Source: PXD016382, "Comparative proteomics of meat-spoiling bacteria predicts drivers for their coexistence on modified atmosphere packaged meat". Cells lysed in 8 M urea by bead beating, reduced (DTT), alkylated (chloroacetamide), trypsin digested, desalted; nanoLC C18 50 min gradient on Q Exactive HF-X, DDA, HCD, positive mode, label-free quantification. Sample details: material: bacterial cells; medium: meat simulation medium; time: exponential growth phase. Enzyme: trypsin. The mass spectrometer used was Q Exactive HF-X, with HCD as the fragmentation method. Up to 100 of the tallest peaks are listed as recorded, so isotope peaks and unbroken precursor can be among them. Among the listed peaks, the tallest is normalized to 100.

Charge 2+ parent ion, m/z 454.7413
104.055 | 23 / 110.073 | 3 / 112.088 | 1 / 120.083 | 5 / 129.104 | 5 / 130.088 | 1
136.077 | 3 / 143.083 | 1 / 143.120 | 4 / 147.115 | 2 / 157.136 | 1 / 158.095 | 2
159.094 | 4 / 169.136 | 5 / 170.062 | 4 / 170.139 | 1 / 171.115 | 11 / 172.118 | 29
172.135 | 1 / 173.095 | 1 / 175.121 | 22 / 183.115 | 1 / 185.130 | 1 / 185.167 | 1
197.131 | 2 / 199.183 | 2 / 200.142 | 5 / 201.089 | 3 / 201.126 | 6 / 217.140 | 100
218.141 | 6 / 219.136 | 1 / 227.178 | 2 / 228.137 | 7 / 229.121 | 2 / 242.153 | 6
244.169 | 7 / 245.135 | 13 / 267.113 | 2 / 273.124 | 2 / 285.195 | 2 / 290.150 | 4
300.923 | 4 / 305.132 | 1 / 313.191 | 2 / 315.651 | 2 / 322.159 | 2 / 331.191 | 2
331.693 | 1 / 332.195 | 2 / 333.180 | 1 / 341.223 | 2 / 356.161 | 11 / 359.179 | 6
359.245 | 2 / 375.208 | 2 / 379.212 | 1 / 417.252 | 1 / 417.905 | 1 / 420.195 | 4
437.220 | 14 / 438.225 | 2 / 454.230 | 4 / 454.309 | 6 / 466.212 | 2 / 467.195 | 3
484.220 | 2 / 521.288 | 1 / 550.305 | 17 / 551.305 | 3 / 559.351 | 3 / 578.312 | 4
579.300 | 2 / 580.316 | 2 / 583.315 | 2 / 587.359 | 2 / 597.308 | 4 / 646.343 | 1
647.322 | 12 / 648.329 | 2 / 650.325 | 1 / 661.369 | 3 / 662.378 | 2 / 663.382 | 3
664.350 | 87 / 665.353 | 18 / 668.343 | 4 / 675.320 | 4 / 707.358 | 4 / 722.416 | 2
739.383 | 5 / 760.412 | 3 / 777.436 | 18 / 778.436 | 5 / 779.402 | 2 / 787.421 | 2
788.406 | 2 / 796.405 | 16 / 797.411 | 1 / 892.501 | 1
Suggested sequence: MINLFDR
Estimated confidence: firm
Also possible: none close
Modifications: none | Elemental formula: C40H65N11O11S | Monoisotopic mass: 907.4586 Da | Intensity explained: 61% | Bond coverage: 6 of 6 | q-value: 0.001 | Source protein: UDP-N-acetylglucosamine--peptide N-acetylglucosaminyltransferase stabilizing protein GtfB (gtfB, A0ABM9V662) | Protein's organism: Leuconostoc gasicomitatum | Neutral mass: 907.468 Da | Order not fixed by the main ion series: none
Identified fragments:
217.140: a2
664.350: y5
104.055: imm(M)
175.121: y1
665.353: y5 isotope
777.436: y6
550.305: y4
437.220: y3
245.135: b2
647.322: y5-NH3
228.137: IN internal
218.141: a2 isotope
359.179: b3
200.142: IN-CO internal
778.436: y6 isotope
120.083: imm(F)
420.195: y3-NH3
290.150: y2
760.412: y6-NH3
551.305: y4 isotope
341.223: INL internal
648.329: y5-NH3 isotope
273.124: y2-NH3
438.225: y3 isotope
158.095: y1-NH3
375.208: NLF internal
646.343: y5-H2O
112.088: imm(R-NH3)